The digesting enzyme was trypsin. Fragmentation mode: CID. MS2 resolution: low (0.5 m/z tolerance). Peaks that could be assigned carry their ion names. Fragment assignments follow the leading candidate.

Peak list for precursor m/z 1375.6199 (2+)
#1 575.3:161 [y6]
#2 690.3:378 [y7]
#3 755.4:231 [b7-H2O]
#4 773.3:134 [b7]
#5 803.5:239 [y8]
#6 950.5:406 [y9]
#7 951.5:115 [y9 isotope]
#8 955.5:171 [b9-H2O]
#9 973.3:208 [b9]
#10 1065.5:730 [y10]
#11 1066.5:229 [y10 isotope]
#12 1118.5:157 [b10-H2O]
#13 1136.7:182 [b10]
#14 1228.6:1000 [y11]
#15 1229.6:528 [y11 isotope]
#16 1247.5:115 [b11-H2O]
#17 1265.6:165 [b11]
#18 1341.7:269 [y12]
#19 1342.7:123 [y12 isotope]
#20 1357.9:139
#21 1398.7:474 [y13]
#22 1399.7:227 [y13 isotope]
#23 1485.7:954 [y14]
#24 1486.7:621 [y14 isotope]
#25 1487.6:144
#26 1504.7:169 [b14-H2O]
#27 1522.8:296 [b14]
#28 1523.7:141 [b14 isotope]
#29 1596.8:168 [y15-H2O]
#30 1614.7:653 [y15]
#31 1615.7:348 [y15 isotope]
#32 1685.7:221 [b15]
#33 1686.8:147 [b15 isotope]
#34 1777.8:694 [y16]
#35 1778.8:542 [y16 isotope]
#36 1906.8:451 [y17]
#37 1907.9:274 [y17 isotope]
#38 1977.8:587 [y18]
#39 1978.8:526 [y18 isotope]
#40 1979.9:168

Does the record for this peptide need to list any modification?
No reportable modification.

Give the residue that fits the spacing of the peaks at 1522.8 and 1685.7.
Difference 162.9, in line with tyrosine (Y) (residue mass 163.1).

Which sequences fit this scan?
* EVDTTQVAEYESGLYDFLDANEGGK: firm, 99%

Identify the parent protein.
ATP synthase subunit alpha (atpA, A0A1M6BYB3, Butyrivibrio fibrisolvens), residues 447 to 471.

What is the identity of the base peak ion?
m/z 1228.6, ion y11, the last 11 residues (YDFLDANEGGK), charge 1+.

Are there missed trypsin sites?
No site was missed.

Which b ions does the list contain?
b7, b9, b10, b11, b14 and b15.